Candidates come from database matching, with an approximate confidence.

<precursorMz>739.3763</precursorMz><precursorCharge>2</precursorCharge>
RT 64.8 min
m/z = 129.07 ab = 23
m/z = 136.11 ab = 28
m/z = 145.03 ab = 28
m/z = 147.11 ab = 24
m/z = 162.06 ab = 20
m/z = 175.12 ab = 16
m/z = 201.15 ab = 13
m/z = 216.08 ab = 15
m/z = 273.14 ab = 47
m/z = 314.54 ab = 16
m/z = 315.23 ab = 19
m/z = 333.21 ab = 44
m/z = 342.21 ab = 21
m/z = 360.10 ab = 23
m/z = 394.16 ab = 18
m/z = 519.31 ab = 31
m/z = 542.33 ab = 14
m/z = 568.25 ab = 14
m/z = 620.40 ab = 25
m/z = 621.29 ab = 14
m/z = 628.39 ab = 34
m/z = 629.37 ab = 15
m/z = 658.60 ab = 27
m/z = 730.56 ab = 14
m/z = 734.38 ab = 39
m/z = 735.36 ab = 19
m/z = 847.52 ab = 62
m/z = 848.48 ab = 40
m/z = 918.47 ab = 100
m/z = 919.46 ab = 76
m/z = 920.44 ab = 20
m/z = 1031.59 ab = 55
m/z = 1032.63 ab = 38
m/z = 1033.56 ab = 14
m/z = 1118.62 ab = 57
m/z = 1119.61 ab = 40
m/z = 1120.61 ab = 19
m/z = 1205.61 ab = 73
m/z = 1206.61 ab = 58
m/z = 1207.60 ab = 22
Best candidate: SGQSSLALNTWWK [confident]
Molecular formula: C67H100N18O20
Calculated mass: 1476.7361 Da
Share of listed intensity explained: 72%
From protein: Protein Shroom4 (Shroom4, Q1W617)
Species: Mus musculus
Measured neutral mass: 1476.738 Da
Residues the ladder does not order: S1-G2
Peak assignments:
- 147.11: y1
- 333.21: y2
- 519.31: y3
- 620.40: y4
- 734.38: y5
- 847.52: y6
- 918.47: y7
- 1031.59: y8
- 1118.62: y9
- 1205.61: y10
- 145.03: b2
- 273.14: b3
- 360.10: b4
- 129.07: y1-H2O
- 315.23: y2-H2O
- 658.60: y11-H2O++
- 342.21: b4-H2O
- 542.33: b6-H2O
- 730.56: parent-H2O++
- 735.36: y5 M+1
- 848.48: y6 M+1
- 1032.63: y8 M+1
- 1119.61: y9 M+1
- 1206.61: y10 M+1

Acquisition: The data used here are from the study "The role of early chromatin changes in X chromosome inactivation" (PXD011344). Sample organism: Mus musculus. Cleavage enzyme: trypsin. Recorded with HCD fragmentation (instrument: Orbitrap Fusion). The fragment scans are low resolution (about ±0.5 m/z).